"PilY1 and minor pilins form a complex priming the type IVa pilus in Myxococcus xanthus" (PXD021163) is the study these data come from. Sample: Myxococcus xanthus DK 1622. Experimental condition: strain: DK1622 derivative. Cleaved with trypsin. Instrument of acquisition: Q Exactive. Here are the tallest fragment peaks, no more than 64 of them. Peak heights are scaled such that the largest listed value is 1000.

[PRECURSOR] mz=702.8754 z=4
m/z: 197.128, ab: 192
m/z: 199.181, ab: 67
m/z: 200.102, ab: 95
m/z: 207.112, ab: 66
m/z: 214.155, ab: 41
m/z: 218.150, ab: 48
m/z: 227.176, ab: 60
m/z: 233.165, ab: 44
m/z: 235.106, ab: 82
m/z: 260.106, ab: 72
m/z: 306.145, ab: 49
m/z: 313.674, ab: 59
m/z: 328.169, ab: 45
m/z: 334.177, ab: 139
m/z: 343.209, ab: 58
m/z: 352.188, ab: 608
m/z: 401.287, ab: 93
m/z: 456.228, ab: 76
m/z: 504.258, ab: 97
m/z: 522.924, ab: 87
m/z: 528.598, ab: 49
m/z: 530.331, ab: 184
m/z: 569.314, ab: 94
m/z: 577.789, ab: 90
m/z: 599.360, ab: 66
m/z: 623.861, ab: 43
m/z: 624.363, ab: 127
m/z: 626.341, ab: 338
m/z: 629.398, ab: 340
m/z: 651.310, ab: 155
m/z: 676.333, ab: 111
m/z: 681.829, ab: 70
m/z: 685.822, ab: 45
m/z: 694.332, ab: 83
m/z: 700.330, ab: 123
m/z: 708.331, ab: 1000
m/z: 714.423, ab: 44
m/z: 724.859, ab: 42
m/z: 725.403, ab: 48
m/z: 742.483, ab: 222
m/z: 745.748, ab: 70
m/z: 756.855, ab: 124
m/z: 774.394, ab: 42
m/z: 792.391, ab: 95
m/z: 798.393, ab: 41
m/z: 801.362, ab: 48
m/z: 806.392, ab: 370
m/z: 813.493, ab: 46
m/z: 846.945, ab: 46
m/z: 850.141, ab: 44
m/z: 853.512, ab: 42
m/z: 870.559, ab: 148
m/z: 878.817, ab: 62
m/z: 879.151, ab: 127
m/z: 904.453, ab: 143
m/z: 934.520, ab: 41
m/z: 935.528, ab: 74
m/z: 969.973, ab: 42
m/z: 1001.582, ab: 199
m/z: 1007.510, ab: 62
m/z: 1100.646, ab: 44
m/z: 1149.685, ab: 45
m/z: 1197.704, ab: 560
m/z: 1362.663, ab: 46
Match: RPESVIGMHFM(ox)NPVPVMQLVEIIR
Confidence: likely, 70%
Not ruled out: RPESVIGMHFM(ox)NPVPVMQLVELIR (long shot, 30%)
Fragment annotation (first sequence):
197.128,int. PV
199.181,int. II-CO
227.176,int. II
260.106,int. MQ
328.169,int. PVM
401.287,y3
456.228,int. PVMQ
504.258,b9^2
530.331,y4
569.314,int. PVMQL
577.789,b10^2
599.360,y10^2
629.398,y5
651.310,b11^2
708.331,b12^2
742.483,y6
756.855,b13^2
806.392,b14^2
853.512,y7-NH3
904.453,b16^2
969.973,b17^2
1001.582,y8
1007.510,b9
1100.646,y9
1197.704,y10